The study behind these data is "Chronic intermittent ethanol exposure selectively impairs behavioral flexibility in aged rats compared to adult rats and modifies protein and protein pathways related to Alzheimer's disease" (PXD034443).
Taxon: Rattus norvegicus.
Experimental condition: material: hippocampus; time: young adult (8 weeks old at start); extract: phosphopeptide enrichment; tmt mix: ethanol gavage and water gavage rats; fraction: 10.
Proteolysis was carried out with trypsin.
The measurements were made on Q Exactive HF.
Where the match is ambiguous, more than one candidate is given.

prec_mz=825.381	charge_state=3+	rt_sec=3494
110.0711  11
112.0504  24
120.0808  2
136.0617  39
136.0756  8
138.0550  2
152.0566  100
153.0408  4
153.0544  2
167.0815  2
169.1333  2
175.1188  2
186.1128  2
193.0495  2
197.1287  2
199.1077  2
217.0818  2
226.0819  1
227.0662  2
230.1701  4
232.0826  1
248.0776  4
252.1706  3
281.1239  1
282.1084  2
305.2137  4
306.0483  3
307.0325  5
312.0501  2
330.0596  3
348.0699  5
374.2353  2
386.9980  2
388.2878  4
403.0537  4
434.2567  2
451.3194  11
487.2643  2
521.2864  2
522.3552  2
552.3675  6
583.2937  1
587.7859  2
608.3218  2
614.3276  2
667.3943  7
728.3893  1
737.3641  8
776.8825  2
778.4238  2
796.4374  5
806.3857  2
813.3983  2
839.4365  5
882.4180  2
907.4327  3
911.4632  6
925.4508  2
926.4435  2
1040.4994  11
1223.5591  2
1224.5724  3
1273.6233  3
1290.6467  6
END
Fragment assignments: 451.32 y1 +K(tmtpro); 552.37 y2 +T; 667.39 y3 +D; 796.44 y4 +E; 911.46 y5 +D; 1040.50 y6 +E; 434.26 b1 +(tmtpro)-E; 521.29 b2 +S; 608.32 b3 +S; 737.36 b4 +E; 925.45 b6 +ST; 778.42 y4-H2O; 776.88 y11-H3PO4(2+); 806.39 b5-H2O; 907.43 b6-H2O; 305.21 tag ion
Peptide: (tmtpro)-ESSESTNT(ph)TIEDEDTK(tmtpro)
Posterior probability: 0.45
Competing matches: (tmtpro)-ESSESTNTT(ph)IEDEDTK(tmtpro) (0.30); (tmtpro)-ESSES(ph)TNTTIEDEDTK(tmtpro) (0.15); (tmtpro)-ESSEST(ph)NTTIEDEDTK(tmtpro) (0.05)
Too few site-determining ions to place the modification firmly.
Measured neutral mass: 2473.121 Da